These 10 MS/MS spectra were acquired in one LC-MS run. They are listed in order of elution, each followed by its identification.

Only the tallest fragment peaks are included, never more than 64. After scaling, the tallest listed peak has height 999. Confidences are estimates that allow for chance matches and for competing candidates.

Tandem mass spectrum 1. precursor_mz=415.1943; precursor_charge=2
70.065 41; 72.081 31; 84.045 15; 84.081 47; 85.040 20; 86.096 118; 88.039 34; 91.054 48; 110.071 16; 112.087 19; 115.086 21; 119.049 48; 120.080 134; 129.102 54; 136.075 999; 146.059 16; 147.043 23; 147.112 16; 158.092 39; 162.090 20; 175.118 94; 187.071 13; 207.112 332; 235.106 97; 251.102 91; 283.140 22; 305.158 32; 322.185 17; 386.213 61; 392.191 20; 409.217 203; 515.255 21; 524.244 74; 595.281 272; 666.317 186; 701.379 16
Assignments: 175.118 is y1, 322.185 is y2, 409.217 is y3, 524.244 is y4, 595.281 is y5, 666.317 is y6, 235.106 is b2, 158.092 is y1-NH3, 305.158 is y2-NH3, 392.191 is y3-NH3, 207.112 is a2, 187.071 is int. AD, 88.039 is imm. D, 112.087 is imm. R-NH3, 120.080 is imm. F, 136.075 is imm. Y
Potential peptides: {"YAADSFR": "confident"}
Precursor neutral mass: 828.374 Da

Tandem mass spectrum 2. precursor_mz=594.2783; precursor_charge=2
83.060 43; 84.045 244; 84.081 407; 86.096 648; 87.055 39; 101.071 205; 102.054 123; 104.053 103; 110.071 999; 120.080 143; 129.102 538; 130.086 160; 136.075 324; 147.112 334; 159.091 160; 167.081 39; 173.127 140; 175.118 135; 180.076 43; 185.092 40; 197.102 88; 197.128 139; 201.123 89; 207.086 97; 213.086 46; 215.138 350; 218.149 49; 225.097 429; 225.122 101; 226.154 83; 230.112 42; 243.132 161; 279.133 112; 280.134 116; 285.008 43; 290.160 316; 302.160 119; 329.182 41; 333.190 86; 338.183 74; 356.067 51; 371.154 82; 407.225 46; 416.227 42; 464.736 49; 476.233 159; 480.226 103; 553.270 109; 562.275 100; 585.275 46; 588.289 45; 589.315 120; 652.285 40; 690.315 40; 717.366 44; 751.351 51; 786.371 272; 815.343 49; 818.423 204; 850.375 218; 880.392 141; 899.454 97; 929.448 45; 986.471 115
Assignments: 147.112 is y1, 333.190 is y2, 480.226 is y3, 850.375 is y7, 225.097 is b2, 338.183 is b3, 129.102 is y1-H2O, 130.086 is y1-NH3, 416.227 is y3-CH4SO, 786.371 is y7-CH4SO, 899.454 is y8-CH4SO, 207.086 is b2-H2O, 690.315 is b7-H2O, 197.102 is a2, 562.275 is p-CH4SO²⁺, 585.275 is p-H2O²⁺, 371.154 is int. PSAD, 84.081 is imm. K-NH3, 86.096 is imm. L/I, 104.053 is imm. M, 110.071 is imm. H, 159.091 is imm. W
Potential peptides: {"HSLPSADM[+15.9949]WK": "confident"}
Precursor neutral mass: 1186.542 Da

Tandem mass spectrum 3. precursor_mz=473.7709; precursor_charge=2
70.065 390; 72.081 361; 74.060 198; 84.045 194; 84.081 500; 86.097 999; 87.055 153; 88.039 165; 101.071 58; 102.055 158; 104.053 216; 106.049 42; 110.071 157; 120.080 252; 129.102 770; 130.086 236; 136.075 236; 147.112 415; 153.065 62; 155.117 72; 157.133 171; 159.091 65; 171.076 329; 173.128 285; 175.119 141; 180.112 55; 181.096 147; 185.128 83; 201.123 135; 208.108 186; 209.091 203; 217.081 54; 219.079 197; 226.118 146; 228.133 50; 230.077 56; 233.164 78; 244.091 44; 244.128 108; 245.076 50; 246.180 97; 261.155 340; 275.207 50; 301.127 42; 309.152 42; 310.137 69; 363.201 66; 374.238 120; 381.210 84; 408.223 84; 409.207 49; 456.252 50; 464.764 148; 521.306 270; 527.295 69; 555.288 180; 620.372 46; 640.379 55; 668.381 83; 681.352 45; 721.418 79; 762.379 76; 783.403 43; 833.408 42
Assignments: 147.112 is y1, 261.155 is y2, 374.238 is y3, 521.306 is y4, 620.372 is y5, 721.418 is y6, 226.118 is b2, 129.102 is y1-H2O, 130.086 is y1-NH3, 244.128 is y2-NH3, 208.108 is b2-H2O, 209.091 is b2-NH3, 309.152 is b3-H2O, 310.137 is b3-NH3, 408.223 is b4-H2O, 409.207 is b4-NH3, 555.288 is b5-H2O, 783.403 is b7-NH3, 101.071 is a1, 464.764 is p-H2O²⁺, 173.128 is int. TV-CO, 201.123 is int. TV, 228.133 is int. LN, 70.065 is imm. P, 72.081 is imm. V, 74.060 is imm. T, 84.045 is imm. Q-NH3, 84.081 is imm. K-NH3, 86.097 is imm. L/I, 87.055 is imm. N, 120.080 is imm. F
Potential peptides: {"QPTVFLNK": "confident"}
Precursor neutral mass: 945.527 Da

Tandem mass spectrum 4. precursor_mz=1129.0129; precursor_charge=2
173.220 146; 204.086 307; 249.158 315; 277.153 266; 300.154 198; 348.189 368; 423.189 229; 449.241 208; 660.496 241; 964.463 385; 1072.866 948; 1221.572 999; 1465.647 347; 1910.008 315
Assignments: 423.189 is y3, 964.463 is y8, 1221.572 is y11, 1465.647 is y13, 277.153 is b2, 348.189 is b3, 249.158 is a2, 300.154 is int. AEV
Potential peptides: {"YLAEVTDEDGAEGKQEVM[+15.9949]EK": "probable"}
Precursor neutral mass: 2256.011 Da

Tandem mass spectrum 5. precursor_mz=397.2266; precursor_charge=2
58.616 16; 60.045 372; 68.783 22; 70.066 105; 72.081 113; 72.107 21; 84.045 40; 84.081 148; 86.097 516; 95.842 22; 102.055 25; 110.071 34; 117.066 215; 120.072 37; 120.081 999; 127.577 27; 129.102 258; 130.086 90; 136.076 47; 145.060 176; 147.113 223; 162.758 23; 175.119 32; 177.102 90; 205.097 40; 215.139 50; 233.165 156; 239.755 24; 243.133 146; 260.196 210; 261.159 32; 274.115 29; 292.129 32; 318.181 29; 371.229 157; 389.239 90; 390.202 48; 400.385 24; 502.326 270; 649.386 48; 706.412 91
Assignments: 147.113 is y1, 260.196 is y2, 389.239 is y3, 502.326 is y4, 649.386 is y5, 706.412 is y6, 145.060 is b2, 292.129 is b3, 129.102 is y1-H2O, 130.086 is y1-NH3, 371.229 is y3-H2O, 274.115 is b3-H2O, 60.045 is a1, 117.066 is a2, 177.102 is int. GF-CO, 205.097 is int. GF, 215.139 is int. LE-CO, 233.165 is int. FL-CO, 243.133 is int. LE, 261.159 is int. FL, 318.181 is int. GFL, 390.202 is int. FLE, 84.045 is imm. E-H2O, 84.081 is imm. K-NH3, 86.097 is imm. L/I, 102.055 is imm. E, 120.081 is imm. F
Potential peptides: {"SGFLELK": "confident"}
Precursor neutral mass: 792.439 Da

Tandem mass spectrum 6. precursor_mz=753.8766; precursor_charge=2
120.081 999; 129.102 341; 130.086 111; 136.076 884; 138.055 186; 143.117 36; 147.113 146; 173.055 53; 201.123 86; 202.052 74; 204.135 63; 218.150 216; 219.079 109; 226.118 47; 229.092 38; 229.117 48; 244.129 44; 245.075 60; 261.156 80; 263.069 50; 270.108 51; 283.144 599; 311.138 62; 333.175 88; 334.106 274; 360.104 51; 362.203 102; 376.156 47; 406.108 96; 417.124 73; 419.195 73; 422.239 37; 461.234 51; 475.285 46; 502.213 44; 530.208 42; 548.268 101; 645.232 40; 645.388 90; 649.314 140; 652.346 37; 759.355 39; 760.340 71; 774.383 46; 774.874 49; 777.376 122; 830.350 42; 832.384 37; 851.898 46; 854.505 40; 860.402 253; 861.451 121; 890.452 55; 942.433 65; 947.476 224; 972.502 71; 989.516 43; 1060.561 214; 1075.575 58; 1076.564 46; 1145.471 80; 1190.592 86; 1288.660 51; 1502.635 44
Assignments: 147.113 is y1, 204.135 is y2, 261.156 is y3, 362.203 is y4, 475.285 is y5, 645.388 is y7, 861.451 is y9, 989.516 is y10, 1060.561 is y11, 1288.660 is y13, 219.079 is b2, 334.106 is b3, 129.102 is y1-H2O, 130.086 is y1-NH3, 244.129 is y3-NH3, 422.239 is y9-H2O²⁺, 972.502 is y10-NH3, 270.108 is b3-CH4SO
Potential peptides: {"AM[+15.9949]DIAQSEGLLTGGK": "confident"}
Precursor neutral mass: 1505.739 Da

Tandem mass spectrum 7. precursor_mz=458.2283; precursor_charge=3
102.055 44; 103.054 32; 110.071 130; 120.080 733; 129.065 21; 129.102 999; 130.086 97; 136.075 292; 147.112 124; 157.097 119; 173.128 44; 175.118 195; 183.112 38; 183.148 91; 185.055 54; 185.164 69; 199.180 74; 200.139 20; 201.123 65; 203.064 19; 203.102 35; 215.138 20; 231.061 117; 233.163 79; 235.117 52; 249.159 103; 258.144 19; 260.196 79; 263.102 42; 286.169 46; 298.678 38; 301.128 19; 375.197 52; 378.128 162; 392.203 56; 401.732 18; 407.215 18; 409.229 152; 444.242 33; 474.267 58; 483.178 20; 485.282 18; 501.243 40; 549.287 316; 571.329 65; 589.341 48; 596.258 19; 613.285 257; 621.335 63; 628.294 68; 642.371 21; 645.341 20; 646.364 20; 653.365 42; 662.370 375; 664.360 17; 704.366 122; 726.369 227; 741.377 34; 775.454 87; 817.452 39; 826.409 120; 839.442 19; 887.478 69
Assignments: 175.118 is y1, 409.229 is y3, 613.285 is y5, 726.369 is y6, 157.097 is b2, 392.203 is y3-NH3, 549.287 is y5-CH4SO, 596.258 is y5-NH3, 662.370 is y6-CH4SO, 775.454 is y7-CH4SO, 129.102 is a2, 203.064 is int. DD-CO, 231.061 is int. DD, 235.117 is int. PH, 263.102 is int. DF, 378.128 is int. DDF, 110.071 is imm. H, 120.080 is imm. F
Potential peptides: {"GVDDFIIGM[+15.9949]PHR": "confident"}
Precursor neutral mass: 1371.663 Da

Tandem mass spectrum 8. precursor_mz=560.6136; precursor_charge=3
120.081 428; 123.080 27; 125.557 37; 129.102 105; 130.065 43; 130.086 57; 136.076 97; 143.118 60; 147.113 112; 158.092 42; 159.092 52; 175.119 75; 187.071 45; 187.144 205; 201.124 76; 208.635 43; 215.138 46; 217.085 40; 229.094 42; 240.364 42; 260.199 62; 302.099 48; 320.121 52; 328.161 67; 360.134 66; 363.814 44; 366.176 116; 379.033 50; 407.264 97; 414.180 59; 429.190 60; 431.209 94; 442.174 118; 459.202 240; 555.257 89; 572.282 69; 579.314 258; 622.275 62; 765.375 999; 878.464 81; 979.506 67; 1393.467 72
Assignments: 147.113 is y1, 260.199 is y2, 407.264 is y3, 579.314 is y5, 765.375 is y7, 878.464 is y8, 979.506 is y9, 360.134 is b4, 459.202 is b5, 572.282 is b6, 129.102 is y1-H2O, 130.086 is y1-NH3, 442.174 is b5-NH3, 555.257 is b6-NH3, 431.209 is a5, 187.071 is int. GE, 187.144 is int. TL-CO, 215.138 is int. TL, 229.094 is int. GGN, 302.099 is int. EGD, 320.121 is int. GDF, 328.161 is int. GGNV, 120.081 is imm. F
Potential peptides: {"MGGNVLETLGEGDFIK": "confident"}
Precursor neutral mass: 1678.819 Da

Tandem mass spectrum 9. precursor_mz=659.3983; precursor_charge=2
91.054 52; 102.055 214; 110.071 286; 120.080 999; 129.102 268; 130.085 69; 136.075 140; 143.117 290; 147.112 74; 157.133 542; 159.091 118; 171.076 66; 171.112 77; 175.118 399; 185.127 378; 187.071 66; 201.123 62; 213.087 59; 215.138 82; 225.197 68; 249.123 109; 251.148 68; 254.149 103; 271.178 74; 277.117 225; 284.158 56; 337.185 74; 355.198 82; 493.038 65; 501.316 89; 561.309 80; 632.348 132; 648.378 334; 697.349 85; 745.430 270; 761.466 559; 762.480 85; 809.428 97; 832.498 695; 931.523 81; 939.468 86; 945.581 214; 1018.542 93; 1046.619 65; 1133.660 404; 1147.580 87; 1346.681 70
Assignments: 175.118 is y1, 501.316 is y4, 648.378 is y5, 761.466 is y6, 832.498 is y7, 945.581 is y8, 1133.660 is y10, 185.127 is b2, 931.523 is b9, 254.149 is b3-H2O, 355.198 is b4-H2O, 157.133 is a2, 201.123 is int. LS, 215.138 is int. TL, 120.080 is imm. F
Potential peptides: {"ALSTLALFNVLR": "confident"}
Precursor neutral mass: 1316.782 Da

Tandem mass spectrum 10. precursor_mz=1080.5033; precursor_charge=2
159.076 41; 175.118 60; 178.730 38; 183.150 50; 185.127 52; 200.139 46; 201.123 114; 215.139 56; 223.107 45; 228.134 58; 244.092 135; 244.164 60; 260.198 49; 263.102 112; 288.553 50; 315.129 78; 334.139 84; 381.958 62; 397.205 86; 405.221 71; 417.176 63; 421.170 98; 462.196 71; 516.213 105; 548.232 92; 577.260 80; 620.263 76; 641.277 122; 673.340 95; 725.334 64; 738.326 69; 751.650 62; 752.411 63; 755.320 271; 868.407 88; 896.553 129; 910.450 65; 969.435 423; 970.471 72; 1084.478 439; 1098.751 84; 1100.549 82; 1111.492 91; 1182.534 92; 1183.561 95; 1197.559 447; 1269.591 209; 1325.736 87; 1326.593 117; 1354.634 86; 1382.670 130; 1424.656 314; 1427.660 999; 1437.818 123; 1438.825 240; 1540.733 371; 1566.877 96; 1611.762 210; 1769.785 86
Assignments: 397.205 is y3, 641.277 is y5, 755.320 is y6, 868.407 is y7, 969.435 is y8, 1084.478 is y9, 1197.559 is y10, 1326.593 is y11, 1427.660 is y12, 1540.733 is y13, 1611.762 is y14, 159.076 is b2, 421.170 is b4, 620.263 is b6, 185.127 is int. AI, 200.139 is int. LN-CO, 215.139 is int. IT, 228.134 is int. LN, 244.092 is int. DQ, 263.102 is int. FD, 315.129 is int. DQA, 334.139 is int. AFD, 462.196 is int. AFDQ
Potential peptides: {"SAFDQAITELDTLNEDSYK": "confident"}
Precursor neutral mass: 2158.992 Da

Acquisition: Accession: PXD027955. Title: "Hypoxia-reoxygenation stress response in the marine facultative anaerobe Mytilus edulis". Origin (species): Mytilus edulis. Sample conditions: material: digestive gland mitochondria; extract: phosphoprotein enrichment; treatment: normoxic control. Cleavage enzyme: trypsin. Spectra were acquired on Q Exactive.